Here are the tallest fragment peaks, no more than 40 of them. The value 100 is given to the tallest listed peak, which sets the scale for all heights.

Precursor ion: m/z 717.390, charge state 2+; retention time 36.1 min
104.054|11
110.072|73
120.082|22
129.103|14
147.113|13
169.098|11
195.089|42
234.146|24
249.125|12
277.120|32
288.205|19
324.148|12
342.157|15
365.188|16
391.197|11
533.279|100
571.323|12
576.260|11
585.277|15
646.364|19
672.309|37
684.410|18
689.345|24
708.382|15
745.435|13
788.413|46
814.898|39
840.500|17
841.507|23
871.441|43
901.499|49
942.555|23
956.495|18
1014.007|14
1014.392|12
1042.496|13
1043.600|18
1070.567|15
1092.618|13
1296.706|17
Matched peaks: 147.11 -> y1+ +K, 234.15 -> y2+ +S, 365.19 -> y3+ +M, 533.28 -> y5+ +PA, 646.36 -> y6+ +I, 745.44 -> y7+ +V, 1092.62 -> y10+ +SFI, 1296.71 -> y12+ +GF, 195.09 -> b2+ +HG, 342.16 -> b3+ +F, 576.26 -> b5+ +SF, 689.35 -> b6+ +I, 788.41 -> b7+ +V, 901.50 -> b8+ +I, 129.10 -> y1-H2O+, 840.50 -> y8-H2O+, 324.15 -> b3-H2O+, 708.38 -> parent-H2O++, 169.10 -> internal-PA, 104.05 -> imm(M), 110.07 -> imm(H), 120.08 -> imm(F)
ID: HGFSFIVIPAMSK
Estimated confidence: confident, 99%
Mods: none; Theoretical neutral mass: 1432.7537 Da; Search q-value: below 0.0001; Measured neutral mass: 1432.765 Da

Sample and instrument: Sample details: material: cells; genotype: wild type; treatment: electron donor: methanol; dose: 20 mM; medium: sulfate basal medium with cobalt and vitamin B12; time: mid-exponential phase. The peptides come from proteins digested with trypsin. Note that the data were acquired on Orbitrap Exploris 480 with HCD fragmentation.